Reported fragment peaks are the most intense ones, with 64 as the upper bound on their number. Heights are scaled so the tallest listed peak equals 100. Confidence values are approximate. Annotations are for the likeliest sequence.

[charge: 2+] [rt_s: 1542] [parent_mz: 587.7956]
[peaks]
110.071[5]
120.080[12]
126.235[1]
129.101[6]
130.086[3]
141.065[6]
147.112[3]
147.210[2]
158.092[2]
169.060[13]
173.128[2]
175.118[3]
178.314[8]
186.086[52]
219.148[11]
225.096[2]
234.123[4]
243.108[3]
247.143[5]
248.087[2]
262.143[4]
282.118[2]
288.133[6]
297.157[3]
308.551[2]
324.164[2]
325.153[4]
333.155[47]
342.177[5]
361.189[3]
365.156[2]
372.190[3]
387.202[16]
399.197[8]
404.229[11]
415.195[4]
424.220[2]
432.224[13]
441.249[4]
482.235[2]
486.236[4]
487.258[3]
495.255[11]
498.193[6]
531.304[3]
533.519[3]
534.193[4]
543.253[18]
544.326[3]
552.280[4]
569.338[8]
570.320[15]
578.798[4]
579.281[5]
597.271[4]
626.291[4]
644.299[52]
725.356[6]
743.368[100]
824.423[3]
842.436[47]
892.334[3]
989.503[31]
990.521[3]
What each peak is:
* 110.07 = imm. H
* 120.08 = imm. F
* 129.10 = y1-H2O
* 130.09 = y1-NH3
* 147.11 = y1
* 158.09 = a2
* 169.06 = b2-NH3
* 186.09 = b2
* 219.15 = int FV-CO
* 225.10 = int SH
* 247.14 = int FV
* 262.14 = y2
* 282.12 = int GSH
* 333.16 = b3
* 361.19 = int NFV
* 372.19 = y7²⁺
* 399.20 = y3
* 404.23 = a4
* 415.20 = b4-NH3
* 432.22 = b4
* 486.24 = y4
* 495.26 = y9²⁺
* 543.25 = y5
* 552.28 = y10²⁺
* 578.80 = prec-H2O²⁺
* 579.28 = prec-NH3²⁺
* 626.29 = y6-H2O
* 644.30 = y6
* 725.36 = y7-H2O
* 743.37 = y7
* 824.42 = y8-H2O
* 842.44 = y8
* 989.50 = y9
Top hit: ANFVVTGSHDK (99%)
PTMs: none; Theoretical neutral mass: 1173.5778 Da; Precursor error: -1.0 ppm; Cleavages seen: 10 of 10; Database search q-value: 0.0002

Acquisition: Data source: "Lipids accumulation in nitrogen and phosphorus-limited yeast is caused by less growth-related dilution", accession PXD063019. Species listed for the study: Yarrowia lipolytica and Rhodotorula toruloides. Proteins were subjected to digestion with trypsin. Which fragmentation method? HCD.